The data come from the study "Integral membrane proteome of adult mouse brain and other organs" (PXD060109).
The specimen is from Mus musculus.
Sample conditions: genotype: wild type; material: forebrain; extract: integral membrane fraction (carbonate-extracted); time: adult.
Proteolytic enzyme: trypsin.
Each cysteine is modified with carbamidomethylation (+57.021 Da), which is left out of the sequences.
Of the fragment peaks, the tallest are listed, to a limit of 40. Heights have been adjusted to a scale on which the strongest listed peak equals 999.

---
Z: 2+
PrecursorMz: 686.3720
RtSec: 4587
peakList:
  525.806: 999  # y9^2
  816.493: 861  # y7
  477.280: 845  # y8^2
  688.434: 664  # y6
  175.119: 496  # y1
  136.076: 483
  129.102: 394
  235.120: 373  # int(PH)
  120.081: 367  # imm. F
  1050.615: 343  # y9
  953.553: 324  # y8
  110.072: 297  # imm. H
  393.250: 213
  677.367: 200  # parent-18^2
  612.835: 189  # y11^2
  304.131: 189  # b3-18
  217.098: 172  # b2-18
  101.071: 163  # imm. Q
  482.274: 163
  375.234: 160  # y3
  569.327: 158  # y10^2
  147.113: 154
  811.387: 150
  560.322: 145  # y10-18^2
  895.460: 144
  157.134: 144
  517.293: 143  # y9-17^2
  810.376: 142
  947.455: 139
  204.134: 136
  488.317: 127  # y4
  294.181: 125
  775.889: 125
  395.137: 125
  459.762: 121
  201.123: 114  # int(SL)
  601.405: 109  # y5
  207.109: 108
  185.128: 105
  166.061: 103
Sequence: FSSPHQSLLSIR
How sure: confident, 99%
PTMs: none | Monoisotopic mass: 1370.7306 Da | Bond coverage: 10 of 11 | Protein: Sodium channel protein type 2 subunit alpha (Scn2a, B1AWN6) | Protein positions: 552-563 | Taxon: Mus musculus | Neutral mass: 1370.729 Da